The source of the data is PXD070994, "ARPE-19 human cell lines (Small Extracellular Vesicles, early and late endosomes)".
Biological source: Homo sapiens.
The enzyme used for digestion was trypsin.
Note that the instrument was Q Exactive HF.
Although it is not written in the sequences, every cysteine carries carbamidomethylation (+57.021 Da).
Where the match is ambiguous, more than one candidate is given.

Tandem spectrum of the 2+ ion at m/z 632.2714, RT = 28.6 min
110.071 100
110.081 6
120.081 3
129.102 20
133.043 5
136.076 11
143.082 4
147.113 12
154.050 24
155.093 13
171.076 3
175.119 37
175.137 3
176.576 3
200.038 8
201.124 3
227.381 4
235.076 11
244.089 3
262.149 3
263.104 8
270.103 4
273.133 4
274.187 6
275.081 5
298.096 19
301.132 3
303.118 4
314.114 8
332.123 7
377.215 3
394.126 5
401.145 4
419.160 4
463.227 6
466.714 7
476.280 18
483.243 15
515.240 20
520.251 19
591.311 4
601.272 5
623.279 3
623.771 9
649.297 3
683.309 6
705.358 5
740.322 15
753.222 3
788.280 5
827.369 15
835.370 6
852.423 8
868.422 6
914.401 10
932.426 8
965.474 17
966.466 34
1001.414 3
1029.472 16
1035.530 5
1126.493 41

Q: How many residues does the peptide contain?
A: The peptide is 11 residues long.

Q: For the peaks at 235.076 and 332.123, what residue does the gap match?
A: The step is 97.047; proline (P) has residue mass 97.053 and matches it.

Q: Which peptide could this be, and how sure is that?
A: SM(+15.99)PPSFGYSM(+15.99)K (prob. 0.95)

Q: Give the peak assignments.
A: 120.081 immonium F | 129.102 y1-H2O | 136.076 immonium Y | 147.113 y1 | 171.076 b2-CH4SO | 235.076 b2 | 301.132 y5++ | 314.114 b3-H2O | 332.123 b3 | 466.714 y8++ | 483.243 y9-CH4SO++ | 515.240 y9++ | 601.272 y5 | 623.279 parent-H2O++ | 623.771 parent-NH3++ | 649.297 int PPSFGY | 835.370 y7 | 868.422 y8-CH4SO | 914.401 y8-H2O | 932.426 y8 | 965.474 y9-CH4SO | 1029.472 y9